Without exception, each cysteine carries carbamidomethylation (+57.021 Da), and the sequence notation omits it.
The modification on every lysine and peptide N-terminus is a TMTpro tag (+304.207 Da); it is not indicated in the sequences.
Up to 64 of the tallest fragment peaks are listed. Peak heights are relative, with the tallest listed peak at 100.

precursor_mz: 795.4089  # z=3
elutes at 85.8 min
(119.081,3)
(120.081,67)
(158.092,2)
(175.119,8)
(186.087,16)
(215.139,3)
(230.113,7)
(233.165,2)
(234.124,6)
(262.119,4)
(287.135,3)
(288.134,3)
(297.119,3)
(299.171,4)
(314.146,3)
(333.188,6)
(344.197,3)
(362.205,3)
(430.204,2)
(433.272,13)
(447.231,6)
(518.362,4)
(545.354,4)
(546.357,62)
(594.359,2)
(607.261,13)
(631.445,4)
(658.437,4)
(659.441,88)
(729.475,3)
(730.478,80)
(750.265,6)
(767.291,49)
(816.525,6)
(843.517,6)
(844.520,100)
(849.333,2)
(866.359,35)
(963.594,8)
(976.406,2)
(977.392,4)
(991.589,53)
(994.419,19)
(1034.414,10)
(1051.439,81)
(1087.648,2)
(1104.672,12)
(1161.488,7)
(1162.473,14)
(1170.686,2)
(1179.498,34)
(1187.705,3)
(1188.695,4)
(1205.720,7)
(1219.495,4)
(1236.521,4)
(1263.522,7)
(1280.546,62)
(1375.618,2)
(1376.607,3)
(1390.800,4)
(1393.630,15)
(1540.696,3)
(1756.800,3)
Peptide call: GALLANFLTQGQVCCNGTR - 0.99
Modified residues: only the fixed ones; Monoisotopic mass: 2383.2061 Da; Precursor mass error: -0.5 ppm; Cleavages seen: 16 of 18; Source protein: 4-trimethylaminobutyraldehyde dehydrogenase (Aldh9a1, Q9JLJ3); Residues: 275-293; Protein's organism: Rattus norvegicus; Observed mass: 2383.205 Da; Order taken from the database: G1-A2, G17-T18
Assigned peaks: b6 (844.520); b4 (659.441); y9 (1051.439); b5 (730.478); imm(F) (120.081); b3 (546.357); y11 (1280.546); b7 (991.589); y6 (767.291); y7 (866.359); y10 (1179.498); y8 (994.419); int AN (186.087); y12 (1393.630); y10-NH3 (1162.473); b2 (433.272); y5 (607.261); b8 (1104.672); y9-NH3 (1034.414); y1 (175.119); a7 (963.594); b9 (1205.720); y10-H2O (1161.488); y11-NH3 (1263.522); int TQ (230.113); a6 (816.525); int NF-CO (234.124); y6-NH3 (750.265); y3 (333.188); y4 (447.231); b11 (1390.800); y8-NH3 (977.392); int LAN (299.171); int NF (262.119); a3 (518.362); a4 (631.445); b9-NH3 (1188.695); b9-H2O (1187.705); int LT (215.139); y12-NH3 (1376.607); int TQG (287.135); y13 (1540.696); int FLT (362.205); int QGQ (314.146); int FLT-H2O (344.197); y1-NH3 (158.092); y12-H2O (1375.618); y8-H2O (976.406); b8-NH3 (1087.648); y4-NH3 (430.204); y7-NH3 (849.333)

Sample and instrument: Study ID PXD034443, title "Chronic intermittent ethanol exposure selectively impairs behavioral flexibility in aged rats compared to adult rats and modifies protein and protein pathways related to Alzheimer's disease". Source species: Rattus norvegicus. Experimental condition: material: hippocampus; time: aged (70 weeks old at start); tmt mix: ethanol gavage and water gavage rats; fraction: 23. The protease here was trypsin. The instrument was Q Exactive HF.